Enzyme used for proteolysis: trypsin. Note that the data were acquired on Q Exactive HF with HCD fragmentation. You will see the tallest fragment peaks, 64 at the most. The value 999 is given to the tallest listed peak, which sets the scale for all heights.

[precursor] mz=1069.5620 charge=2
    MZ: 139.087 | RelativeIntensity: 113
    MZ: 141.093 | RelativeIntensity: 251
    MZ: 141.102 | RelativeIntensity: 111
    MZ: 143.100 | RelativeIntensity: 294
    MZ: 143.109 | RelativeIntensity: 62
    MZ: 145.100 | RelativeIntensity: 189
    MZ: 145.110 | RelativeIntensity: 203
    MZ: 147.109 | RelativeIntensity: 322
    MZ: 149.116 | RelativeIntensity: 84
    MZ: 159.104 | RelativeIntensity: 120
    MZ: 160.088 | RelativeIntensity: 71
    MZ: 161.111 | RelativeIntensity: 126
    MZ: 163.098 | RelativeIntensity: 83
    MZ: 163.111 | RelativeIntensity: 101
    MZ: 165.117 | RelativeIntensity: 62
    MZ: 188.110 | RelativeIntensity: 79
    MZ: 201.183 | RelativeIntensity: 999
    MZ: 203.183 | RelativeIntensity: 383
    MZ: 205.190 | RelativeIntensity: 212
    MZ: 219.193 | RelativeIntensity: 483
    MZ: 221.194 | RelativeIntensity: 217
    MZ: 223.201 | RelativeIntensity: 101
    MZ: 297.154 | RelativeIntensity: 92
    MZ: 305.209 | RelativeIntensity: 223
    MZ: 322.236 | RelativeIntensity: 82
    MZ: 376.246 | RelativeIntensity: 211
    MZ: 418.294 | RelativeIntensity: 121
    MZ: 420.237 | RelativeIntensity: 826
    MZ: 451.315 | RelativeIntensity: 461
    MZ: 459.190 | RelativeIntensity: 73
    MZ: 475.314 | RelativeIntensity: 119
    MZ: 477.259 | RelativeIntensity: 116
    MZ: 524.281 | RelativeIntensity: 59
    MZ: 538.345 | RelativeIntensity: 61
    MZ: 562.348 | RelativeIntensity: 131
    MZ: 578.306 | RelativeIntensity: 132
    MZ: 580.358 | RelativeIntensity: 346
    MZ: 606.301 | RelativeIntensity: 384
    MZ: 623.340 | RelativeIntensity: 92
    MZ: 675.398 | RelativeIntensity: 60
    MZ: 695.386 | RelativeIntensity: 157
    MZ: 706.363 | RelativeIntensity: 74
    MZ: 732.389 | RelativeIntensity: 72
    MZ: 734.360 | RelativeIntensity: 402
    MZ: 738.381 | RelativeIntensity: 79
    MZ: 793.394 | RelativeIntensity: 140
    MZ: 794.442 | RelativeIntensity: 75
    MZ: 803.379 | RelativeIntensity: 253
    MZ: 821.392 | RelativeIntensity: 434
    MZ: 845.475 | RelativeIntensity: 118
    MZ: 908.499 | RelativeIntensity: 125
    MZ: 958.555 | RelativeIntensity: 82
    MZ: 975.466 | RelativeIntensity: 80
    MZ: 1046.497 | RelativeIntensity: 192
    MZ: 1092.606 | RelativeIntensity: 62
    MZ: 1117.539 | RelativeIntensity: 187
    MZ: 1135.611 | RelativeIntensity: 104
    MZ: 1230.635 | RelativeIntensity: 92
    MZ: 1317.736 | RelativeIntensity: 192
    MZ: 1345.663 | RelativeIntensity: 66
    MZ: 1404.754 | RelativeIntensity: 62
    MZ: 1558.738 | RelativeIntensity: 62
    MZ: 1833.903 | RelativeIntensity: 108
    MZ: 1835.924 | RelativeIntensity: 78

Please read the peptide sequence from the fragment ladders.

The precursor ion at m/z 1069.5620 carries charge 2+, so its neutral mass is 2137.109 Da.

The y-ion series, read from the C-terminus, with a start of 19.018 (water plus a proton):
y1 451.315: +432.297 = K(+304.21)
y2 580.358: +129.043 = E
y3 695.386: +115.028 = D
y4 794.442: +99.056 = V
y5 908.499: +114.057 = N
y7 1092.606: +184.107 = maybe A + L/I; order not shown
y? 1317.736: +225.130 = maybe P + Q; order not shown
y? 1404.754: +87.018 = S
Step from the last y ion to MH+: 733.36 = an open gap

The b ladder begins at 1.007 (a proton) and is read from the N-terminus:
b1 420.237: +419.230 = D with the terminal +304.21
b2 477.259: +57.022 = G
b3 606.301: +129.042 = E
b4 734.360: +128.059 = Q
b5 821.392: +87.032 = S
b7 975.466: +154.074 = maybe G + P; order not shown
b8 1046.497: +71.031 = A
b9 1117.539: +71.042 = A
b10 1230.635: +113.096 = L/I

That gives (itraq8)-DGEQS(154.074 Da)AALNVDEK(itraq8); these steps do not settle the rest. L stands for leucine or isoleucine, which have the same mass.

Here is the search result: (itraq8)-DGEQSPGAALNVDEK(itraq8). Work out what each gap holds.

154.074 = PG (calculated 154.074)
Whole peptide: calculated 2137.111 Da, measured 2137.109.

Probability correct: 0.99
Ion assignments: b1 (420.237); y1 (451.315); b5 (821.392); b4 (734.360); b3 (606.301); y2 (580.358); b5-H2O (803.379); tag ion (305.209); y10 (1317.736); b8 (1046.497); b9 (1117.539); y3 (695.386); a5 (793.394); a3 (578.306); y2-H2O (562.348); y5 (908.499); b2 (477.259); b10 (1230.635); internal PGAA (297.154); b7 (975.466); y4 (794.442); a4 (706.363); y7 (1092.606); y11 (1404.754); b13 (1558.738); internal PGAALN (524.281)